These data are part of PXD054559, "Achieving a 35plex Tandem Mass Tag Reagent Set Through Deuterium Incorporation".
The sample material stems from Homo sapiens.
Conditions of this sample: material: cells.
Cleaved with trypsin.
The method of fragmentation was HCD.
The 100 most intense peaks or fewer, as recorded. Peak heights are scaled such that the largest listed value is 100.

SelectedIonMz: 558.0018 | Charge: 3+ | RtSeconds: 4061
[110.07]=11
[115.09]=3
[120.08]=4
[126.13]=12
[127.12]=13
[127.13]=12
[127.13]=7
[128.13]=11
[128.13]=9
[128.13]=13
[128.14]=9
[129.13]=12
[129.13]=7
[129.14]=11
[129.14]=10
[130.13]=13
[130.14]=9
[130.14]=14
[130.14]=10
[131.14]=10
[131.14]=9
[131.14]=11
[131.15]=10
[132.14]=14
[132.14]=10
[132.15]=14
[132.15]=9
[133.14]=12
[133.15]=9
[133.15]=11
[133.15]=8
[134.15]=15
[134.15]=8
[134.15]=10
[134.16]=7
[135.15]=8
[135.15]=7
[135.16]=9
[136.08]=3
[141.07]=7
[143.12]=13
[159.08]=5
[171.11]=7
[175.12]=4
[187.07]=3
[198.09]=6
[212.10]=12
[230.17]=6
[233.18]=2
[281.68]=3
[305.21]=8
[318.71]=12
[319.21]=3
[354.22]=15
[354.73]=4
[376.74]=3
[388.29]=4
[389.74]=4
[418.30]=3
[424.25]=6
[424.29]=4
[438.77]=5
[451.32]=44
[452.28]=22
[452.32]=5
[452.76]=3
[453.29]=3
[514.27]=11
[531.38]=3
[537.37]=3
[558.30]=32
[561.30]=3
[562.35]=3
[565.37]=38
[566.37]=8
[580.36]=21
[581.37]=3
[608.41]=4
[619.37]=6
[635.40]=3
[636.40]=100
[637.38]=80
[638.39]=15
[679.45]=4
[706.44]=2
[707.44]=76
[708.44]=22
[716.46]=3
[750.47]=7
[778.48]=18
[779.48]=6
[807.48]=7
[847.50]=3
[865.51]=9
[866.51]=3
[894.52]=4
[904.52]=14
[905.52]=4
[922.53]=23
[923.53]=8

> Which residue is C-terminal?
It is lysine (K).

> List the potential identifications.
[TMTpro]-FLAAASGLGEK[TMTpro]
P(correct): 99%
Other possibilities: nothing close

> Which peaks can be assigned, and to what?
120.08 = imm. F, 126.13 = reporter ion, 127.12 = reporter ion, 127.13 = reporter ion, 127.13 = reporter ion, 128.13 = reporter ion, 128.13 = reporter ion, 128.13 = reporter ion, 128.14 = reporter ion, 129.13 = reporter ion, 129.13 = reporter ion, 129.14 = reporter ion, 129.14 = reporter ion, 130.13 = reporter ion, 130.14 = reporter ion, 130.14 = reporter ion, 130.14 = reporter ion, 131.14 = reporter ion, 131.14 = reporter ion, 131.14 = reporter ion, 131.15 = reporter ion, 132.14 = reporter ion, 132.14 = reporter ion, 132.15 = reporter ion, 132.15 = reporter ion, 133.14 = reporter ion, 133.15 = reporter ion, 133.15 = reporter ion, 133.15 = reporter ion, 134.15 = reporter ion, 134.15 = reporter ion, 134.15 = reporter ion, 134.16 = reporter ion, 135.15 = reporter ion, 135.15 = reporter ion, 135.16 = reporter ion, 141.07 = AS-18 internal, 143.12 = GL-28 internal, 159.08 = AS internal, 171.11 = GL internal, 187.07 = GE internal, 281.68 = y2-18^2+, 305.21 = tag ion, 424.29 = a1, 451.32 = y1, 452.28 = b1, 452.32 = y1 isotope, 537.37 = a2, 562.35 = y2-18, 565.37 = b2, 566.37 = b2 isotope, 580.36 = y2, 581.37 = y2 isotope, 608.41 = a3, 619.37 = y3-18, 636.40 = b3, 637.38 = y3, 638.39 = y3 isotope, 679.45 = a4, 707.44 = b4, 708.44 = b4 isotope, 750.47 = y4, 778.48 = b5, 779.48 = b5 isotope, 847.50 = b6-18, 865.51 = b6, 866.51 = b6 isotope, 894.52 = y6, 904.52 = b7-18, 905.52 = b7-18 isotope, 922.53 = b7, 923.53 = b7 isotope

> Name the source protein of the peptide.
tRNA (32-2'-O)-methyltransferase regulator THADA (THADA, Q6YHU6), residues 1568 to 1578.

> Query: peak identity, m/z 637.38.
The annotation at m/z 637.38 is y3, which stands for the last 3 residues (GEK), charge 1+.

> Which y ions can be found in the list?
y1, y2, y3, y4 and y6.